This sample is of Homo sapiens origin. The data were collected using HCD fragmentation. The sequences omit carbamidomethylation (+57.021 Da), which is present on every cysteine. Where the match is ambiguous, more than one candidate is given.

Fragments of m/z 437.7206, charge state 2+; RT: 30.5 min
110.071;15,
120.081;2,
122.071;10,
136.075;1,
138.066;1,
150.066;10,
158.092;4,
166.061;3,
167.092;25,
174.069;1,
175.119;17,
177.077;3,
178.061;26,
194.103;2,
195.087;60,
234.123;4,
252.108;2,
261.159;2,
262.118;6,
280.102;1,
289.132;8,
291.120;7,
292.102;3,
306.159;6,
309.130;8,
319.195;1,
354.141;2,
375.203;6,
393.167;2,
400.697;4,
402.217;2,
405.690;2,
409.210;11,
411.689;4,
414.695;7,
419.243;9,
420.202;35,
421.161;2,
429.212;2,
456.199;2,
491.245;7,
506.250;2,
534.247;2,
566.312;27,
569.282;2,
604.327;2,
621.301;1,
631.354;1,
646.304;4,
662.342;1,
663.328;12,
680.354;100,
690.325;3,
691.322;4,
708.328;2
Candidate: GHNFIMR
Reliability: high
PTMs: none | Calculated mass: 873.4279 Da | Mass error: -1.5 ppm | Matched intensity: 71% | Bond coverage: 6 of 6 | Source protein: CMP-N-acetylneuraminate-beta-galactosamide-alpha-2,3-sialyltransferase 2 (ST3GAL2, Q16842) | Residues the ladder does not order: none
Interpreted peaks: 110.071 = immonium H, 120.081 = immonium F, 158.092 = y1-17, 167.092 = a2, 175.119 = y1, 177.077 = b2-18, 195.087 = b2, 234.123 = internal NF-28, 252.108 = internal HN, 261.159 = internal FI, 262.118 = internal NF, 289.132 = y2-17, 291.120 = b3-18, 292.102 = b3-17, 306.159 = y2, 309.130 = b3, 375.203 = internal NFI, 400.697 = y6-17^2, 402.217 = y3-17, 409.210 = y6^2, 419.243 = y3, 429.212 = parent-17^2, 456.199 = b4, 566.312 = y4, 569.282 = b5, 663.328 = y5-17, 680.354 = y5